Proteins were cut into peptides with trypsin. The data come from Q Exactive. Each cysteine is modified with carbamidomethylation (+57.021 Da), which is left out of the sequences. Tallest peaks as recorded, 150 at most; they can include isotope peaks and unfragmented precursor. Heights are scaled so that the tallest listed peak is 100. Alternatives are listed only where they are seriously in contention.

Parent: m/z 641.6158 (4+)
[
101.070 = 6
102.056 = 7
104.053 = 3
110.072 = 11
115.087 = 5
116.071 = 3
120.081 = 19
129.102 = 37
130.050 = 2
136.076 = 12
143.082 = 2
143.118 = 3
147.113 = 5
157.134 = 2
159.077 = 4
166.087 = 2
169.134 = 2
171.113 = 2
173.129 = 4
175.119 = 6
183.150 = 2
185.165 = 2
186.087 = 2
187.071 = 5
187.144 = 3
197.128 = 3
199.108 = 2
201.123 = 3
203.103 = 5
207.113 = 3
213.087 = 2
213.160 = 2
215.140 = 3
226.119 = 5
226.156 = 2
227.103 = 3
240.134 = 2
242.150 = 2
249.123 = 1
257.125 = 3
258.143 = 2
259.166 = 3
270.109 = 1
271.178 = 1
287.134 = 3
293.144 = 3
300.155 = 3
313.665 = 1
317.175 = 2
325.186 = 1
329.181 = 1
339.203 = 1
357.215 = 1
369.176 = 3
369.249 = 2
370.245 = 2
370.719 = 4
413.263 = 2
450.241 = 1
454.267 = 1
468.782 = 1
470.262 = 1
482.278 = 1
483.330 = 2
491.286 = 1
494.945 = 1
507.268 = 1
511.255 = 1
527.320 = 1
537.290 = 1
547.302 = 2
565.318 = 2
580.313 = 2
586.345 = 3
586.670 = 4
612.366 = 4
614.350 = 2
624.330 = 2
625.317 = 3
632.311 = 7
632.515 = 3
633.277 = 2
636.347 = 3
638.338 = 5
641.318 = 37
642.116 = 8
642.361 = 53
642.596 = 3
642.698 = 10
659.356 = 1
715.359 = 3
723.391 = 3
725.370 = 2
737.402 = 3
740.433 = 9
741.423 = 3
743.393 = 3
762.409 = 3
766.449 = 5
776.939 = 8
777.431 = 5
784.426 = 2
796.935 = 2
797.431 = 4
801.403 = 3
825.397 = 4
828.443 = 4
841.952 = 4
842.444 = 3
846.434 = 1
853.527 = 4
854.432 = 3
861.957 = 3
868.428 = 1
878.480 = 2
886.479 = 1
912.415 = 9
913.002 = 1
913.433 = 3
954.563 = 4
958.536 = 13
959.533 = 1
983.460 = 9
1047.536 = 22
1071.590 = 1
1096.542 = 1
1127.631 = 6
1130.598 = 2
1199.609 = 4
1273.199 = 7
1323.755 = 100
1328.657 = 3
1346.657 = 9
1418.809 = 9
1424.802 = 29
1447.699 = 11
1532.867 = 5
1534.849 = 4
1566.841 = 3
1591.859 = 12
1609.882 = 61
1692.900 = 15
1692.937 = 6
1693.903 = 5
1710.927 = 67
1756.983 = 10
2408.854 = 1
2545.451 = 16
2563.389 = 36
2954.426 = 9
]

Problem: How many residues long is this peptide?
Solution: It contains 23 residues.

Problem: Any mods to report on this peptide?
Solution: No, none to report.

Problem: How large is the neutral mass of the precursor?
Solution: 2562.434 Da. Working: subtract the proton mass 1.00728 from the m/z, then multiply by 4.

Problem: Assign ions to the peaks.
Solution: y1+ +R (175.12), y9+ (1127.63), y11+ +PV (1323.76), y12+ +T (1424.80), y13++ +Q (776.94), y14+ +G (1609.88), y15+ +T (1710.93), b2+ +AA (143.08), b3+ +K (271.18), b4+ +V (370.25), b5+ +L (483.33), b6+ +E (612.37), b7+ +Q (740.43), b7++ (370.72), b9+ +LT (954.56), y8-NH3++ (482.28), y13-H2O+ (1534.85), y14-H2O+ (1591.86), y14-NH3++ (796.94), b9-H2O++ (468.78), b14-H2O+ (1418.81), b15-NH3+ (1566.84), a2+ (115.09), TG internal (159.08), PV-CO internal (169.13), TP-CO internal (171.11), TV-CO internal (173.13), VL-CO internal (185.17), GQ internal (186.09), LT-CO internal (187.14), PV internal (197.13), TP internal (199.11), TV internal (201.12), VL internal (213.16), LT internal (215.14), QL internal (242.15), TGQ internal (287.13), VLEQ internal (470.26), imm. Q (101.07), imm. E (102.06), imm. F (120.08), imm. Y (136.08)

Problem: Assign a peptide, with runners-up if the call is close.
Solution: AAKVLEQLTGQTPVFSKARYTVR 0.99

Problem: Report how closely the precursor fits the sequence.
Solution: Calculated m/z: 641.6143; error: +2.3 ppm.

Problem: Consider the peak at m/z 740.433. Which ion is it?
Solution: The ion observed at m/z 740.433 is b7+. It represents the first 7 residues (AAKVLEQ), charge 1+.